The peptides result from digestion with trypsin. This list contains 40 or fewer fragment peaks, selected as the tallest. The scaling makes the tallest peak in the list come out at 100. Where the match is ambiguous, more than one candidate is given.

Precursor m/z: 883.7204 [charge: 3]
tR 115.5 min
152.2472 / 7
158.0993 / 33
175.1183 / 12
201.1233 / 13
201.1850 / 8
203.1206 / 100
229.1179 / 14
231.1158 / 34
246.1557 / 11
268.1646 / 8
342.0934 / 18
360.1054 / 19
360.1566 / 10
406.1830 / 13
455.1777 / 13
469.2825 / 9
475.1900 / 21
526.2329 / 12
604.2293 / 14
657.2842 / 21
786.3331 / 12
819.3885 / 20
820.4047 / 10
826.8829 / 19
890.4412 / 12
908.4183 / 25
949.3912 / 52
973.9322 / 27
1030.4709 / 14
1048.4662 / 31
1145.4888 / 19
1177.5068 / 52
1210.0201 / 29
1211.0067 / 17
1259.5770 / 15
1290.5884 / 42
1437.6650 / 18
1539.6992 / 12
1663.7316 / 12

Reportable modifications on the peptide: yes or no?
Yes. Present: carbamidomethylation on C19.

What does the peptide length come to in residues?
21 residues.

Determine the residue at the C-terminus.
Arginine, symbol R.

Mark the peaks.
| m/z | ion |
|---|---|
| 175.1183 | y1 +R |
| 246.1557 | y2 +A |
| 406.1830 | y3 +C[+57.0215] |
| 657.2842 | y5 +NH |
| 786.3331 | y6 +E |
| 949.3912 | y7 +Y |
| 1048.4662 | y8 +V |
| 1177.5068 | y9 +E |
| 1290.5884 | y10 +L |
| 1437.6650 | y11 +F |
| 826.8829 | y13²⁺ +NT |
| 908.4183 | y14²⁺ +Y |
| 973.9322 | y15²⁺ +M |
| 1030.4709 | y16²⁺ +L |
| 1145.4888 | y18²⁺ +DD |
| 1210.0201 | y19²⁺ +E |
| 1259.5770 | y20²⁺ +V |
| 231.1158 | b2 +MV |
| 360.1566 | b3 +E |
| 475.1900 | b4 +D |
| 203.1206 | a2 |
| 201.1233 | internal VE-CO |
| 229.1179 | internal VE |
| 342.0934 | internal EDD-H2O |
| 360.1054 | internal EDD |
| 526.2329 | internal YNTF |

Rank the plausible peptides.
MVEDDLMYNTFLEVYENHC[+57.0215]AR (99%)

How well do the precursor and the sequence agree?
Theoretical m/z 883.7188; mass error +1.8 ppm.